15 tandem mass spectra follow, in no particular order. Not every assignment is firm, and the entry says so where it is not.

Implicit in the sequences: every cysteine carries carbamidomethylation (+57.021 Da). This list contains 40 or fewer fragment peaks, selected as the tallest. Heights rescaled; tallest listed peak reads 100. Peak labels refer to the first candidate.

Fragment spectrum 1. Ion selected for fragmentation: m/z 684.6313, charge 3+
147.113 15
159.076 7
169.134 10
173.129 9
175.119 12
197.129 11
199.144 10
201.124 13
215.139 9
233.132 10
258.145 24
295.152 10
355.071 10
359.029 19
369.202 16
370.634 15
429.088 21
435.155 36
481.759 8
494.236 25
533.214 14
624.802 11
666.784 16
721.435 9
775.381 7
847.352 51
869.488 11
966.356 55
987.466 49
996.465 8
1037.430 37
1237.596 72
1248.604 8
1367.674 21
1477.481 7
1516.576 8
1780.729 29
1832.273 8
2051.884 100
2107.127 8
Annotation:
- y1, 147.113
- y7, 775.381
- y9, 987.466
- y9++, 494.236
- y15++, 847.352
- y16, 1780.729
- b2, 159.076
- b9, 966.356
- y2-H2O, 258.145
- parent, 2051.884
Leading candidate: ASLSPMDEPVPDSESPVEK and a calcium ion in place of two protons (+37.947 Da), position not fixed by the fragments
Estimated confidence: 40%
Runners-up: anything else (prob. 60%)

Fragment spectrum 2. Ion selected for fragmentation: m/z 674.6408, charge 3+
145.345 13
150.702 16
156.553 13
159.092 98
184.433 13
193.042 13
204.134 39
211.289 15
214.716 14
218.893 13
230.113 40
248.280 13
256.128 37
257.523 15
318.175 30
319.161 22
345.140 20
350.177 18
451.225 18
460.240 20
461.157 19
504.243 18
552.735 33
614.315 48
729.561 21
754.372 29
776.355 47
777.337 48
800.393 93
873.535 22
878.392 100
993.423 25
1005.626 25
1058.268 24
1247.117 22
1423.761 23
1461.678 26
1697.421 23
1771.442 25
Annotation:
- y2, 204.134
- y3, 319.161
- y5, 504.243
- y8, 777.337
- y9, 878.392
- b6, 614.315
- b7, 800.393
- b8++, 451.225
- int TQ, 230.113
- int PSA, 256.128
- int TQD, 345.140
- immonium W, 159.092
Leading candidate: KTEPSAWTQDTGDTNAN[+0.9840]GK
Estimated confidence: 95%
Runners-up: none found
Modified residues: deamidation on N17
Backbone bonds with an ion: 8 of 18

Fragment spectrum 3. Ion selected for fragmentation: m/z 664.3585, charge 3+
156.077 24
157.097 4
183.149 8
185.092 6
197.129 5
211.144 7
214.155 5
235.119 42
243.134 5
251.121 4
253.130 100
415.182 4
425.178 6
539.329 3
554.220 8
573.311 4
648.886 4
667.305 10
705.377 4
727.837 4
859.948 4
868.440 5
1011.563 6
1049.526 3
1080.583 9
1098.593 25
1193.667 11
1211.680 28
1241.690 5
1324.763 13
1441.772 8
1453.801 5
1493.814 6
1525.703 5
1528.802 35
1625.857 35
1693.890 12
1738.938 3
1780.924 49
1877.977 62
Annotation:
- y1, 156.077
- y2, 253.130
- y4, 425.178
- y5, 554.220
- y6, 667.305
- y13, 1493.814
- y15, 1693.890
- y16, 1780.924
- y17, 1877.977
- b2, 211.144
- b11, 1211.680
- b12, 1324.763
- b16, 1738.938
- y2-H2O, 235.119
- b11-H2O, 1193.667
- a2, 183.149
- int PS-CO, 157.097
- int PS, 185.092
- int EL, 243.134
- int LEGD, 415.182
Leading candidate: IPSAELRPLFSILEGDPH
Estimated confidence: 98%
Runners-up: none found
Modified residues: none
Backbone bonds with an ion: 10 of 17
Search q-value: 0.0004
Termini: one end was not made by the enzyme

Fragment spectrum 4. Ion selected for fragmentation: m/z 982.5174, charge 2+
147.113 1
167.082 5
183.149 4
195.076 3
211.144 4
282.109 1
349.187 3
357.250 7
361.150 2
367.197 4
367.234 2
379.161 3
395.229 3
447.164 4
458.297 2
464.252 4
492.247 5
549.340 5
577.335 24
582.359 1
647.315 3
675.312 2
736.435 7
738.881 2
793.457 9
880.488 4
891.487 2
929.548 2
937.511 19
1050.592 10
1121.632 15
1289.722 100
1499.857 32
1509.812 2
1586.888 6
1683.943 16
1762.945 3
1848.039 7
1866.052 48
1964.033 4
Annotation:
- y1, 147.113
- y3, 357.250
- y5, 582.359
- y7, 736.435
- y8, 793.457
- y9, 880.488
- y10, 937.511
- y11, 1050.592
- y12, 1121.632
- y14, 1289.722
- y16, 1499.857
- y17, 1586.888
- y18, 1683.943
- b6, 675.312
- b4-H3PO4, 367.197
- b4-H2O, 447.164
- b5-H3PO4, 464.252
- b6-H3PO4, 577.335
- b10-H3PO4, 929.548
- b17-H3PO4, 1509.812
- a6, 647.315
- parent, 1964.033
- int PL-CO, 183.149
- int PL, 211.144
- int PSPL, 395.229
Leading candidate: LS[+79.9663]PSPLPAALGSGPGPQPLK
Estimated confidence: 90%
Runners-up: none found
Modified residues: phosphorylation on S2
Backbone bonds with an ion: 13 of 19
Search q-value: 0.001

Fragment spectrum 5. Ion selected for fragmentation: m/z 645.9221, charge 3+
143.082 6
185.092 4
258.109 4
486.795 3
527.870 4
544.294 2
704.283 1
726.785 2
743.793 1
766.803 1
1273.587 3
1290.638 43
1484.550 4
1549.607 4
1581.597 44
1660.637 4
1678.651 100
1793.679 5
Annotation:
- y15, 1484.550
- y16, 1581.597
- y17, 1678.651
- y18, 1793.679
- b2, 143.082
- b3, 258.109
- b17, 1660.637
Leading candidate: AADPPAENSSAPEAEQGGAE plus a calcium ion in place of two protons (+37.947 Da), site not determined
Estimated confidence: 40%
Runners-up: anything else (prob. 60%)

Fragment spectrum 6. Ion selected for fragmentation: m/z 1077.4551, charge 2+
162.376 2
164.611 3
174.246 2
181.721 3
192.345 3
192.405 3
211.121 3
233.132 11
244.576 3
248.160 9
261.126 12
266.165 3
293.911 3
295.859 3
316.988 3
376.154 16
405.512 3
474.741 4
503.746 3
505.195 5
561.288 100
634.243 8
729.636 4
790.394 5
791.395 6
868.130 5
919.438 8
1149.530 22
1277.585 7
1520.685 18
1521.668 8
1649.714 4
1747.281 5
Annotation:
- y2, 248.160
- y5, 561.288
- y7, 790.394
- y8, 919.438
- y10, 1149.530
- y11, 1277.585
- y14, 1520.685
- y15, 1649.714
- b2, 261.126
- b3, 376.154
- b4, 505.195
- b5, 634.243
- a2, 233.132
Leading candidate: M[+15.9949]LDEEGDAQTEETQPSETK
Estimated confidence: 99%
Runners-up: none found
Modified residues: oxidation on M1
Backbone bonds with an ion: 10 of 18
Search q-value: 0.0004
Termini: one end was not made by the enzyme

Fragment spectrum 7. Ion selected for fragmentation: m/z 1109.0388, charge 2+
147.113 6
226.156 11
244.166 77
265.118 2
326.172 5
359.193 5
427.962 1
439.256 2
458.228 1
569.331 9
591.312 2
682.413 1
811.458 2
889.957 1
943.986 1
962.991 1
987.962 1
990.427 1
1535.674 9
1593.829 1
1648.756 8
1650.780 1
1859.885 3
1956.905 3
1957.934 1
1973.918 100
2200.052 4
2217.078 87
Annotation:
- y1, 147.113
- y2, 244.166
- y3, 359.193
- y5, 569.331
- y6, 682.413
- y7, 811.458
- y17++, 962.991
- b13, 1535.674
- b14, 1648.756
- b17, 1973.918
- y2-H2O, 226.156
- b17-NH3, 1956.905
- a2, 265.118
- parent, 2217.078
- int PID, 326.172
- int LPID, 439.256
Leading candidate: EYFGQFGEIEAIELPIDPK plus a sodium ion in place of a proton (+21.982 Da), site not determined
Estimated confidence: 40%
Runners-up: anything else (prob. 60%)

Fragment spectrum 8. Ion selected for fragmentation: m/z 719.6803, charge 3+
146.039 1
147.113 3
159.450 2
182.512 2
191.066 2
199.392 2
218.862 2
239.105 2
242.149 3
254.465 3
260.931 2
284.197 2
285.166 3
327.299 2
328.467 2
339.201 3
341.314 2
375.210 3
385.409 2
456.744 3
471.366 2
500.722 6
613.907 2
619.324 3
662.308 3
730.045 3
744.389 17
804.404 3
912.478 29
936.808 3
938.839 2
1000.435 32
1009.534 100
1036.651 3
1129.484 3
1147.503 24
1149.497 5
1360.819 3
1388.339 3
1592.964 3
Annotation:
- y1, 147.113
- y7, 744.389
- y9, 912.478
- y9++, 456.744
- y10, 1009.534
- b2, 285.166
- b9, 1000.435
- b9++, 500.722
- b10, 1147.503
- b10-H2O, 1129.484
- b12-H2O++, 662.308
Leading candidate: QRPADTSEDFPPAPGQSIDK as its M+1 isotope
Estimated confidence: 90%
Runners-up: none found
Modified residues: none
Backbone bonds with an ion: 6 of 19
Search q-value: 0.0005

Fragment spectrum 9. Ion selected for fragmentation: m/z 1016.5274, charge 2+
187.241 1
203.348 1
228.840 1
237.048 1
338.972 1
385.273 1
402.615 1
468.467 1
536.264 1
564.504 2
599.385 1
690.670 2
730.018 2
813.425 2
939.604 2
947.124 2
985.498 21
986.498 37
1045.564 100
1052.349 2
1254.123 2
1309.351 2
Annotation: nothing assigned
Leading candidate: no peptide assigned

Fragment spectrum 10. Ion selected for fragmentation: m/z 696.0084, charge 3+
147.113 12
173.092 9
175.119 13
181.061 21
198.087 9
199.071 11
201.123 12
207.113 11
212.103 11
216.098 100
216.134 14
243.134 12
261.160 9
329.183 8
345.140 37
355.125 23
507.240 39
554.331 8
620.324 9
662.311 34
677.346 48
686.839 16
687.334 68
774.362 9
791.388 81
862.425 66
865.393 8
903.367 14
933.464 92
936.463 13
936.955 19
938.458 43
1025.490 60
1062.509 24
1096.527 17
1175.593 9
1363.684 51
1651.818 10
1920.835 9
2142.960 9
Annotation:
- y1, 147.113
- y5, 507.240
- y6, 620.324
- y7, 677.346
- y8, 791.388
- y9, 938.458
- y10, 1025.490
- y11, 1096.527
- y14, 1363.684
- b2, 216.098
- b3, 345.140
- y2-H2O, 216.134
- y8-NH3, 774.362
- b2-H2O, 198.087
- b2-NH3, 199.071
- int LS, 201.123
- int AVAS, 329.183
Leading candidate: SQEYSKPAVASFNGLSEGSK
Estimated confidence: 99%
Runners-up: none found
Modified residues: none
Backbone bonds with an ion: 11 of 19
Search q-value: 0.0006
Termini: one end was not made by the enzyme

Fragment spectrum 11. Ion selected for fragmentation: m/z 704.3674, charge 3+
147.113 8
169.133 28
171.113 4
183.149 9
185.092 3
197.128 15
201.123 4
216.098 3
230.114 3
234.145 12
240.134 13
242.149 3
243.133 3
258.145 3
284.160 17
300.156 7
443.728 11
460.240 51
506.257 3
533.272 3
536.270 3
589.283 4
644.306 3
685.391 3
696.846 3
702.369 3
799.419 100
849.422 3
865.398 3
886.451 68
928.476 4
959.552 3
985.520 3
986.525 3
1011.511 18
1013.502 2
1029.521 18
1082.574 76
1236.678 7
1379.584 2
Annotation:
- y1, 147.113
- y2, 234.145
- y4, 460.240
- y5, 589.283
- y6, 702.369
- y7, 799.419
- y8, 886.451
- y8++, 443.728
- y9, 985.520
- y10, 1082.574
- b2, 258.145
- b6, 685.391
- b9, 928.476
- b10, 1029.521
- y10-NH3++, 533.272
- b2-H2O, 240.134
- b10-H2O, 1011.511
- b10-H2O++, 506.257
- int PV-CO, 169.133
- int SP, 185.092
- int PV, 197.128
- int LS, 201.123
- int SQ, 216.098
- int GAT, 230.114
- int IE, 243.133
- int PVS, 284.160
- y9 isotope, 986.525
Leading candidate: EKLSQVN[+0.9840]GATPVSPIEPESK
Estimated confidence: 95%
Runners-up: none found
Modified residues: deamidation on N7
Backbone bonds with an ion: 12 of 19
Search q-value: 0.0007

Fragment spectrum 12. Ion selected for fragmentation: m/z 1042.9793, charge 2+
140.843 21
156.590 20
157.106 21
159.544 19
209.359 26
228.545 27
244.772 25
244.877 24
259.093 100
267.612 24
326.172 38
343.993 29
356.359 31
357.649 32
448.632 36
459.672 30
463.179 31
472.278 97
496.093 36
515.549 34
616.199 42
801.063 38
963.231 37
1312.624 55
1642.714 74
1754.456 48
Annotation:
- y4, 472.278
- y12, 1312.624
- y15, 1642.714
- b2, 259.093
- int PEV, 326.172
Leading candidate: EEIASENSDSIYSSTPEVK
Estimated confidence: 50%
Runners-up: anything else (prob. 50%)

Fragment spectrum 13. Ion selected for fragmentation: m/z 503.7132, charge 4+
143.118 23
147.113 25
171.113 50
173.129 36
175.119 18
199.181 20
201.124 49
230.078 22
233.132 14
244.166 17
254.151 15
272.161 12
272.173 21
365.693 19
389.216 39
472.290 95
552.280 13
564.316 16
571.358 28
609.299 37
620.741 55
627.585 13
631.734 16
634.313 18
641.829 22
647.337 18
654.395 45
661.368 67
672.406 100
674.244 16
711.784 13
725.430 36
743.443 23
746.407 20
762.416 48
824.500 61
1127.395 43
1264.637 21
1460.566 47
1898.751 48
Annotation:
- y1, 147.113
- y4, 389.216
- y5, 552.280
- y6, 609.299
- y19, 1898.751
- b2, 171.113
- b15, 1460.566
- y13-H2O++, 711.784
- a2, 143.118
- int GGD, 230.078
Leading candidate: IGGDAGTSLNSNDYGYGGQK with a calcium ion in place of two protons (+37.947 Da); the site is not settled
Estimated confidence: 40%
Runners-up: anything else (prob. 60%)

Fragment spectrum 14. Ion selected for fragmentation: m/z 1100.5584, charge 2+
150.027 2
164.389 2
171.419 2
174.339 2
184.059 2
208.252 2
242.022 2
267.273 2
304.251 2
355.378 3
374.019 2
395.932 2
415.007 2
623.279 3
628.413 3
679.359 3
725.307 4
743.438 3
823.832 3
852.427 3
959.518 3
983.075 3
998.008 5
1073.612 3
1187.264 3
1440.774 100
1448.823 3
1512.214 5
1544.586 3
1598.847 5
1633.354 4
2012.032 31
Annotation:
- y5, 628.413
- y6, 743.438
- y8, 959.518
- y13, 1440.774
- y15, 1598.847
- y19, 2012.032
- y19-NH3++, 998.008
Leading candidate: STPTTNGTPEAALSEDINLIR
Estimated confidence: 90%
Runners-up: none found
Modified residues: none
Backbone bonds with an ion: 6 of 20
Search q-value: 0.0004
Termini: one end was not made by the enzyme

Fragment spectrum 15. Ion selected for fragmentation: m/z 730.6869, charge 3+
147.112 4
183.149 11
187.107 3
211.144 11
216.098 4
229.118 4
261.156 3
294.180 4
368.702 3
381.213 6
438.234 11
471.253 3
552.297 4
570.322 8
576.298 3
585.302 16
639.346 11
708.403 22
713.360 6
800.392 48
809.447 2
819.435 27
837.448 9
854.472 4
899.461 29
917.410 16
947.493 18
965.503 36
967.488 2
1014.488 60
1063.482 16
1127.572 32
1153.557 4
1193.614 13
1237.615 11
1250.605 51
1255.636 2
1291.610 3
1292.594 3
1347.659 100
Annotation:
- y1, 147.112
- y2, 294.180
- y3, 381.213
- y4, 438.234
- y5, 585.302
- y6, 713.360
- y7, 800.392
- y8, 899.461
- y9, 1014.488
- y10, 1127.572
- y11, 1255.636
- b5, 471.253
- b6, 570.322
- b10, 1063.482
- y11-H2O, 1237.615
- b7-H3PO4, 639.346
- b8-H3PO4++, 368.702
- b9-H3PO4, 837.448
- b9-H2O, 917.410
- b10-H3PO4, 965.503
- b12-H3PO4, 1193.614
- int VS, 187.107
- int SQ, 216.098
- int ID, 229.118
Leading candidate: KLGGDVS[+79.9663]PTQIDVSQFGSFK
Estimated confidence: 98%
Runners-up: none found
Modified residues: phosphorylation on S7
Backbone bonds with an ion: 13 of 19
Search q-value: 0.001

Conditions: Taxon: Mus musculus. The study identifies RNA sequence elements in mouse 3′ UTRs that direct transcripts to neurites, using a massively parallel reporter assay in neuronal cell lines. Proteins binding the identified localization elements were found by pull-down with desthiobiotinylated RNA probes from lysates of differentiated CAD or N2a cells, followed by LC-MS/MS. Digested with trypsin. For these measurements the instrument was Q Exactive HF. These are deconvoluted peaks, so an ion of higher charge, the precursor included, can appear at its 1+ m/z.